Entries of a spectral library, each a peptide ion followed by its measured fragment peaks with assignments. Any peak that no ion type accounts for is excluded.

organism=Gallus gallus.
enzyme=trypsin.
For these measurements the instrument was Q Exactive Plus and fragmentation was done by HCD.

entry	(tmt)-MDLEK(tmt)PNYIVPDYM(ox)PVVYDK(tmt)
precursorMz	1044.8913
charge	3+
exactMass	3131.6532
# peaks
781.933 | 1.000 <b(9)++>
831.467 | 0.755 <b(10)++>
376.275 | 0.693 <y(1)>
725.393 | 0.634 <b(8)++>
230.169 | 0.622 <whole tag>
949.550 | 0.606 <y(6)>
654.361 | 0.406 <y(3)>
753.429 | 0.295 <y(4)>
476.236 | 0.271 <b(2)>
643.857 | 0.264 <b(7)++>
937.500 | 0.206 <b(12)++>
491.300 | 0.184 <y(2)>
538.310 | 0.184 <b(5)++>
718.368 | 0.139 <b(4)>
213.087 | 0.126 <internal PD>
1023.551 | 0.118 <prec-CH4SO+++>
1449.754 | 0.111 <b(8)>
1075.614 | 0.110 <b(5)>
1032.590 | 0.107 <y(7)-CH4SO>
1661.903 | 0.082 <b(10)>
ID confidence: firm, 99%

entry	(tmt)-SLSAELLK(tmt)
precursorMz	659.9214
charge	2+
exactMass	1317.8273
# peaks
230.170 | 1.000 <whole tag>
376.275 | 0.525 <y(1)>
717.397 | 0.261 <b(5)>
830.480 | 0.166 <b(6)>
517.317 | 0.136 <b(3)>
317.202 | 0.130 <b(1)>
489.360 | 0.128 <y(2)>
943.556 | 0.109 <b(7)>
602.444 | 0.088 <y(3)>
650.913 | 0.086 <prec-H2O++>
889.556 | 0.084 <y(6)>
ID confidence: firm, 99%

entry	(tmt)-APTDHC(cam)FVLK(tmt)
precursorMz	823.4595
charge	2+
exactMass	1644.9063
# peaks
230.170 | 1.000 <whole tag>
614.334 | 0.558 <b(4)>
301.206 | 0.484 <b(1)>
376.274 | 0.459 <y(1)>
1032.584 | 0.381 <y(6)>
273.211 | 0.320 <a(1)>
673.362 | 0.301 <y(9)++>
489.357 | 0.299 <y(2)>
1345.708 | 0.269 <y(9)>
735.493 | 0.181 <y(4)>
895.524 | 0.176 <y(5)>
110.071 | 0.147 <imm(H)>
751.385 | 0.115 <b(5)>
1058.482 | 0.115 <b(7)>
588.425 | 0.111 <y(3)>
814.446 | 0.110 <prec-H2O++>
758.285 | 0.073 <internal PTDHC(cam)F>
516.794 | 0.068 <y(6)++>
298.095 | 0.054 <internal HC(cam)>
ID confidence: firm, 99%

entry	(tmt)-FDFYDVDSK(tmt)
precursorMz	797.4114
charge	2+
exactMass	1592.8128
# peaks
230.170 | 1.000 <whole tag>
463.307 | 0.322 <y(2)>
376.276 | 0.286 <y(1)>
492.266 | 0.261 <b(2)>
917.422 | 0.173 <b(5)>
120.081 | 0.145 <imm(F)>
677.406 | 0.129 <y(4)>
1131.518 | 0.124 <b(7)>
639.333 | 0.099 <b(3)>
136.075 | 0.092 <imm(Y)>
1102.563 | 0.092 <y(7)>
ID confidence: firm, 99%